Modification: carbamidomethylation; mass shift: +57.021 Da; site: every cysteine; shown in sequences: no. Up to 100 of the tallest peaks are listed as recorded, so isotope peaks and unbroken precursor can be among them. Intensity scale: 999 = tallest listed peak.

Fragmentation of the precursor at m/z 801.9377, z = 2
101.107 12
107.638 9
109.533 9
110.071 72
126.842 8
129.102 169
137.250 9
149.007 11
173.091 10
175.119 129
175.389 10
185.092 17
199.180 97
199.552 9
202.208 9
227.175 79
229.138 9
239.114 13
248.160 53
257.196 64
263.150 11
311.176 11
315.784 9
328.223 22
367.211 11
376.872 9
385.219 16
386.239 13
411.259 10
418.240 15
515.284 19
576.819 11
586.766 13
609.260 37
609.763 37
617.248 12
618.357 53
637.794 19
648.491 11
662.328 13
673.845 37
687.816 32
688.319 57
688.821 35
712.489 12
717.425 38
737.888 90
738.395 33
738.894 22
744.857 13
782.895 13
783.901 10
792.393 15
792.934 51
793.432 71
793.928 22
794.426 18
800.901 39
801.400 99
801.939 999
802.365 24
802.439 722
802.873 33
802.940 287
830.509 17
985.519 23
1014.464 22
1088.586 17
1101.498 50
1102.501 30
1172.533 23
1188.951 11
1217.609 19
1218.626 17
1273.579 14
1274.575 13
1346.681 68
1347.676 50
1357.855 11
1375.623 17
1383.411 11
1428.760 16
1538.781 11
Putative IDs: {"KKEEEELVSLKDR": "99%"}
PTMs: none
Precursor mass error: -1.0 ppm
Cleavages seen: 9 of 12
Protein: Troponin T, cardiac muscle (TNNT2, P45379)
Location: 124-136
Species: Homo sapiens
Fragment ions:
101.107 → a1
175.119 → y1
257.196 → b2
386.239 → b3
418.240 → y3
515.284 → b4
618.357 → y5
673.845 → y11++
717.425 → y6
737.888 → y12++
738.395 → y12++ isotope
738.894 → y12++ 2nd isotope
792.934 → prec-H2O++
793.432 → prec-NH3++
793.928 → prec-NH3++ isotope
794.426 → prec-NH3++ 2nd isotope
801.939 → prec++
802.439 → prec++ isotope
802.940 → prec++ 2nd isotope
830.509 → y7
985.519 → b8
1088.586 → y9
1346.681 → y11
1347.676 → y11 isotope
1428.760 → b12

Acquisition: The biological source of the sample is Homo sapiens. Enzyme: trypsin. Fragmentation method: HCD.